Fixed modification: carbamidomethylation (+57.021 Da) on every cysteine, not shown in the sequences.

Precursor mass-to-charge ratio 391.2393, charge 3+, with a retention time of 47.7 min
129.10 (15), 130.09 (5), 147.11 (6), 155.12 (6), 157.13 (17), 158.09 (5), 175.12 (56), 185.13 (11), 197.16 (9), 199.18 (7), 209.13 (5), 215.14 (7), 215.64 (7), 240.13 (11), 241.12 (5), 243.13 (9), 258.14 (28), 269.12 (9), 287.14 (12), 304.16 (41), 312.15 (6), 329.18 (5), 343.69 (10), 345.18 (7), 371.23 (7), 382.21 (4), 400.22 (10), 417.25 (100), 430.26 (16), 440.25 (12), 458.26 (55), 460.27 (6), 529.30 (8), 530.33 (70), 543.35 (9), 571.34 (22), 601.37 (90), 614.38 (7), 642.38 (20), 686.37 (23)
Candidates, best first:
* KESIIALLER, very strong
PTMs: none
Calculated mass: 1170.6972 Da
Share of listed intensity explained: 81%
Backbone bonds with an ion: 8 of 9
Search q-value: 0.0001
Residues whose order the peaks leave open: K1-E2
Fragment ions: 175.12 (y1), 304.16 (y2), 417.25 (y3), 209.13 (y3^2), 530.33 (y4), 601.37 (y5), 258.14 (b2), 345.18 (b3), 458.26 (b4), 571.34 (b5), 642.38 (b6), 158.09 (y1-NH3), 287.14 (y2-NH3), 400.22 (y3-NH3), 240.13 (b2-H2O), 241.12 (b2-NH3), 440.25 (b4-H2O), 430.26 (a4), 543.35 (a5), 157.13 (internal IA-CO), 185.13 (internal IA), 215.14 (internal LE-CO), 243.13 (internal LE)

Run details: Sample conditions: organism: Metallosphaera javensis; material: whole cells; treatment: none (host monoculture). The proteins had been digested by trypsin. Fragmentation by HCD; spectra measured on Orbitrap Exploris 480.